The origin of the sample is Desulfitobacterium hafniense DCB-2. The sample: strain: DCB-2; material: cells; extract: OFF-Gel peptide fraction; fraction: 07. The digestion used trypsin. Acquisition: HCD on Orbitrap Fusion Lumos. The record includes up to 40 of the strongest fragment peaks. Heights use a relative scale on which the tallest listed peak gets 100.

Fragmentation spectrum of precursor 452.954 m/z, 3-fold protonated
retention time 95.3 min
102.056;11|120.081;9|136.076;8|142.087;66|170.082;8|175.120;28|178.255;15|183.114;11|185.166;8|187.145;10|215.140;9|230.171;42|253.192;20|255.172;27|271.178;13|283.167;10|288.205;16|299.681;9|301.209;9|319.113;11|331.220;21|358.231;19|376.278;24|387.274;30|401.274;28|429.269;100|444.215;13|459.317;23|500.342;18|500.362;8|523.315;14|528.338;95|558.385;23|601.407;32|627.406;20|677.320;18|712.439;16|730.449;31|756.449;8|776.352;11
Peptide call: [TMT6plex]-AGAVVETLVIR - high
Mods: a TMT 6/10/11-plex tag on the N-terminus
Molecular formula: C58[13C]4H110N15[15N]O17
Calculated monoisotopic mass: 1355.8339 Da
Backbone bonds with an ion: 10 of 10
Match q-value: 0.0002
Observed mass: 1355.840 Da
Order taken from the database: none
Peak labels: immonium E (102.056); y1 (175.120); internal TL-CO (187.145); internal TL (215.140); intact tag (230.171); y2-NH3 (271.178); y2 (288.205); b1 (301.209); b2 (358.231); y3 (387.274); a3 (401.274); b3 (429.269); a4 (500.342); y4 (500.362); b4 (528.338); y5 (601.407); b5 (627.406); y6-H2O (712.439); y6 (730.449); b6 (756.449)